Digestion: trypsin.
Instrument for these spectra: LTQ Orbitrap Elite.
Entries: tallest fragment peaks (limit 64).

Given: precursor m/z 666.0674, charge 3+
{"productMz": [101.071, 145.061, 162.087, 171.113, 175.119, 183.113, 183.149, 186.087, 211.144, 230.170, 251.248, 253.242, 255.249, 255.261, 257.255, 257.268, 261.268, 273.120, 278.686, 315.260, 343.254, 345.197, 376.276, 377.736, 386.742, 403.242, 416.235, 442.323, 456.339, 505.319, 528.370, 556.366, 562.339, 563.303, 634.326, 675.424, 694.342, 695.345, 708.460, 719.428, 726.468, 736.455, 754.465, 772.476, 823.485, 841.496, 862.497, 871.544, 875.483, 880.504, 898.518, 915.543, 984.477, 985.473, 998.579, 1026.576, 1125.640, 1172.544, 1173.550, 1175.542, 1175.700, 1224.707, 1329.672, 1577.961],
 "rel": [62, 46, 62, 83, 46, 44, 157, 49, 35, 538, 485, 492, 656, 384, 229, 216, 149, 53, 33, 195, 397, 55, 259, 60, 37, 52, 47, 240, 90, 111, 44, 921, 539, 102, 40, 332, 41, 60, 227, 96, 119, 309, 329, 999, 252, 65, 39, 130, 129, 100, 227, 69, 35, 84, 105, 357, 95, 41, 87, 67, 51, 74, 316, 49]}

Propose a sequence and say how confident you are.
1. [+229.1629]-IVNPTSGQVVPLGEK[+229.1629] (prob. 0.99)

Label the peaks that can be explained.
imm Q 101.071, int. SG 145.061, int. LG 171.113, int. PL-CO 183.149, int. GQ 186.087, int. PL 211.144, whole tag 230.170, int. SGQ 273.120, a1 315.260, b1 343.254, y1 376.276, y5-H2O++ 377.736, y5++ 386.742, b2 442.323, y2 505.319, a3 528.370, b3 556.366, y3 562.339, y4 675.424, a5 726.468, b5-H2O 736.455, b5 754.465, y5 772.476, b6-H2O 823.485, b6 841.496, y6 871.544, b7-H2O 880.504, b7 898.518, a8 998.579, b8 1026.576, b9 1125.640, b10 1224.707

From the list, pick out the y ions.
y1, y2, y3, y4, y5 and y6.

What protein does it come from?
Medium-chain acyl-CoA ligase ACSF2, mitochondrial (A0A3Q2E2I4), residues 439 to 453.

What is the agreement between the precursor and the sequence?
The calculated m/z is 666.0663, so the error is +1.7 ppm.